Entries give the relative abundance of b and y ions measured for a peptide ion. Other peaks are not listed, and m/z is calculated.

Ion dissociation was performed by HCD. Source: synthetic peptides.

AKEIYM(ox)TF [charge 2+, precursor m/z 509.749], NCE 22
166.086; 0.95 <y1>
200.139; 0.33 <b2>
267.134; 1.00 <y2>
329.182; 0.14 <b3>
376.686; 0.17 <b6(2+)>
414.169; 0.38 <y3>
427.210; 0.18 <b7(2+)>
442.266; 0.80 <b4>
577.233; 0.51 <y4>
605.329; 0.51 <b5>
752.365; 0.75 <b6>
819.359; 0.13 <y6>
853.412; 0.75 <b7>

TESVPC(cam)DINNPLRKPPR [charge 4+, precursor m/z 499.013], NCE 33
175.119; 0.11 <y1>
231.098; 0.31 <b2>
272.172; 0.02 <y2>
318.130; 0.14 <b3>
369.224; 0.08 <y3>
402.247; 0.02 <y10(3+)>
417.198; 0.12 <b4>
432.282; 0.17 <y7(2+)>
489.304; 0.16 <y8(2+)>
493.933; 0.02 <y12(3+)>
497.319; 0.03 <y4>
514.251; 0.03 <b5>
526.284; 1.00 <y13(3+)>
542.275; 0.04 <b14(3+)>
546.325; 0.91 <y9(2+)>
559.307; 0.01 <y14(3+)>
602.867; 0.48 <y10(2+)>
660.381; 0.80 <y11(2+)>
740.396; 0.44 <y12(2+)>
788.922; 0.44 <y13(2+)>

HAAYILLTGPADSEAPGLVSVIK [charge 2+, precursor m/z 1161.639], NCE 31
147.113; 0.10 <y1>
209.103; 0.70 <b2>
260.197; 0.16 <y2>
280.140; 0.44 <b3>
359.265; 0.06 <y3>
443.204; 0.78 <b4>
446.297; 0.30 <y4>
545.366; 0.15 <y5>
556.288; 1.00 <b5>
658.450; 0.03 <y6>
669.372; 1.00 <b6>
715.471; 0.04 <y7>
755.880; 0.04 <b15(2+)>
782.456; 0.67 <b7>
812.524; 0.99 <y8>
827.457; 0.06 <y17(2+)>
832.918; 0.03 <b17(2+)>
883.504; 0.51 <b8>
940.525; 0.18 <b9>
1012.604; 0.04 <y10>
1099.636; 0.26 <y11>
1108.615; 0.03 <b11>
1214.663; 0.08 <y12>
1223.642; 0.09 <b12>
1285.700; 0.03 <y13>
1382.753; 0.35 <y14>
1439.774; 0.65 <y15>
1510.754; 0.27 <b15>
1540.822; 0.47 <y16>
1653.906; 0.27 <y17>
1766.990; 0.14 <y18>
1880.074; 0.06 <y19>

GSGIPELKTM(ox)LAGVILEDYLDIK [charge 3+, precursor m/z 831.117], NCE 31
145.061; 0.04 <b2>
147.113; 0.27 <y1>
202.082; 0.11 <b3>
260.197; 0.38 <y2>
315.166; 0.47 <b4>
375.224; 0.22 <y3>
488.308; 0.15 <y4>
636.337; 0.07 <b13(2+)>
651.371; 0.27 <y5>
685.871; 0.08 <b14(2+)>
766.398; 0.30 <y6>
895.441; 0.56 <y7>
919.503; 0.15 <y16(2+)>
976.045; 0.16 <y17(2+)>
1002.522; 0.05 <b19(2+)>
1008.525; 0.78 <y8>
1030.524; 0.08 <b10>
1089.092; 1.00 <y19(2+)>
1121.609; 0.62 <y9>
1145.634; 0.05 <y20(2+)>
1220.677; 0.12 <y10>
1271.666; 0.05 <b13>
1277.699; 0.49 <y11>
1348.736; 0.22 <y12>
1370.735; 0.07 <b14>
1461.820; 0.10 <y13>
1709.903; 0.05 <y15>

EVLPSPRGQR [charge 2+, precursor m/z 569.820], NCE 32
175.119; 0.68 <y1>
229.118; 1.00 <b2>
307.180; 0.10 <y5(2+)>
342.202; 0.14 <b3>
360.199; 0.12 <y3>
399.222; 0.87 <y7(2+)>
455.764; 0.55 <y8(2+)>
505.299; 0.72 <y9(2+)>
700.385; 0.06 <y6>
779.441; 0.10 <b7>
797.438; 0.65 <y7>
836.462; 0.06 <b8>
910.522; 0.10 <y8>
964.521; 0.24 <b9>

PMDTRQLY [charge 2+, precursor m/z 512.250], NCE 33
182.081; 0.18 <y1>
229.101; 0.13 <b2>
295.165; 0.03 <y2>
301.142; 0.02 <b5(2+)>
344.127; 0.09 <b3>
365.171; 0.22 <b6(2+)>
421.713; 0.11 <b7(2+)>
579.325; 0.05 <y4>
601.276; 0.07 <b5>
680.373; 0.85 <y5>
729.335; 0.13 <b6>
795.400; 1.00 <y6>
842.419; 0.07 <b7>
926.440; 0.98 <y7>

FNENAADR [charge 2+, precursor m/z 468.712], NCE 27
175.119; 0.16 <y1>
262.119; 0.53 <b2>
290.146; 0.15 <y2>
338.156; 0.01 <y6(2+)>
361.183; 0.38 <y3>
391.161; 0.11 <b3>
395.178; 0.07 <y7(2+)>
432.220; 0.44 <y4>
505.204; 0.02 <b4>
546.263; 0.57 <y5>
576.241; 0.03 <b5>
675.306; 1.00 <y6>
789.349; 0.43 <y7>

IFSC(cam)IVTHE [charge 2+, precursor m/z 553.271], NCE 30
148.060; 0.01 <y1>
261.160; 0.37 <b2>
285.119; 0.28 <y2>
348.192; 0.05 <b3>
379.679; 0.04 <y6(2+)>
386.167; 0.31 <y3>
423.195; 0.04 <y7(2+)>
485.235; 0.23 <y4>
496.729; 0.06 <y8(2+)>
508.222; 0.03 <b4>
598.320; 0.21 <y5>
720.375; 0.02 <b6>
758.350; 0.16 <y6>
845.382; 1.00 <y7>
992.451; 0.28 <y8>

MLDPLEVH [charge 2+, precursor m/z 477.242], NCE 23
156.077; 0.06 <y1>
245.132; 0.41 <b2>
255.145; 0.07 <y2>
297.666; 0.09 <y5(2+)>
355.179; 0.06 <y6(2+)>
360.159; 0.31 <b3>
384.188; 0.04 <y3>
497.272; 0.03 <y4>
594.325; 0.78 <y5>
699.338; 0.02 <b6>
709.352; 1.00 <y6>
822.436; 0.24 <y7>

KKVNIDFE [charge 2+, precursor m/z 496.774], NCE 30
148.060; 1.00 <y1>
257.197; 0.08 <b2>
295.129; 0.77 <y2>
349.713; 0.26 <b6(2+)>
356.266; 0.11 <b3>
410.156; 0.06 <y3>
423.248; 0.12 <b7(2+)>
470.309; 0.06 <b4>
583.393; 0.21 <b5>
698.420; 0.70 <b6>
845.488; 0.29 <b7>
864.446; 0.06 <y7>

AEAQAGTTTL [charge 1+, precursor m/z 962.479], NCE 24
201.087; 0.05 <b2>
233.150; 0.03 <y2>
272.124; 0.11 <b3>
334.197; 0.03 <y3>
400.183; 0.28 <b4>
435.245; 0.03 <y4>
471.220; 0.87 <b5>
492.266; 0.14 <y5>
528.241; 0.40 <b6>
563.304; 0.91 <y6>
629.289; 1.00 <b7>
691.362; 0.38 <y7>
730.337; 0.95 <b8>
762.399; 0.43 <y8>
831.384; 0.72 <b9>

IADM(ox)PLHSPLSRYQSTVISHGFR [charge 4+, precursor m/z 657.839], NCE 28
175.119; 0.22 <y1>
185.128; 0.35 <b2>
258.638; 0.09 <y4(2+)>
300.155; 0.13 <b3>
302.154; 0.13 <y5(2+)>
358.696; 0.13 <y6(2+)>
379.209; 0.17 <y3>
447.191; 0.04 <b4>
516.268; 0.13 <y4>
544.244; 0.04 <b5>
583.313; 0.13 <y15(3+)>
603.300; 0.39 <y5>
612.323; 0.17 <y16(3+)>
658.010; 0.48 <y17(3+)>
716.384; 0.26 <y6>
728.055; 0.43 <y19(3+)>
777.067; 0.26 <y20(3+)>
815.409; 0.74 <y21(3+)>
818.746; 0.09 <b22(3+)>
839.089; 1.00 <y22(3+)>
874.466; 0.39 <y15(2+)>
907.449; 0.22 <b16(2+)>
916.500; 0.17 <y8>
917.982; 0.22 <y16(2+)>
956.983; 0.17 <b17(2+)>
986.511; 0.17 <y17(2+)>
1003.532; 0.13 <y9>
1013.525; 0.04 <b18(2+)>
1091.579; 0.04 <y19(2+)>